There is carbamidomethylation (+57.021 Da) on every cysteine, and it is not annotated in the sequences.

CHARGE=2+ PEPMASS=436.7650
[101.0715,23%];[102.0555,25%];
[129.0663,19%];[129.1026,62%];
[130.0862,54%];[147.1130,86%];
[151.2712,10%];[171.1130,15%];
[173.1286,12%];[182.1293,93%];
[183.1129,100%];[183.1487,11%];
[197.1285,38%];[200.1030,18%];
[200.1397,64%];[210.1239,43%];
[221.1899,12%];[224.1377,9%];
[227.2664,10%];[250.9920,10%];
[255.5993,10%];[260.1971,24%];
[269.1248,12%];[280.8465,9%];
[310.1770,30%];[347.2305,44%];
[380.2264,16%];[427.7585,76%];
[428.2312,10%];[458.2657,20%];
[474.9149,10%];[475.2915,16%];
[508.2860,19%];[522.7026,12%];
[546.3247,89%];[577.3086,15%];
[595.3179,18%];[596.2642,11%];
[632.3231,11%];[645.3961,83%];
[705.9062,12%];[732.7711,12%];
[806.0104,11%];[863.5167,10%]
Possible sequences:
1) QVVAQSLK [0.99]
Monoisotopic mass: 871.5127 Da
Precursor error: +3.1 ppm
Explained intensity: 62%
Observed mass: 871.515 Da
Annotation: 147.1130 (y1), 260.1971 (y2), 347.2305 (y3), 475.2915 (y4), 546.3247 (y5), 645.3961 (y6), 129.1026 (y1-H2O), 130.0862 (y1-NH3), 458.2657 (y4-NH3), 210.1239 (b2-H2O), 310.1770 (b3-NH3), 380.2264 (b4-H2O), 508.2860 (b5-H2O), 595.3179 (b6-H2O), 101.0715 (a1), 200.1397 (a2), 427.7585 (p-H2O++), 171.1130 (internal VA), 200.1030 (internal AQ)

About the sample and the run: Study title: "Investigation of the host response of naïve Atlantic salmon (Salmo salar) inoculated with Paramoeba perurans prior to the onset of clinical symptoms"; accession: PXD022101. The material is from Salmo salar. Recorded for this sample: material: blood serum. For digestion, trypsin was used. Instrument: Q Exactive, HCD.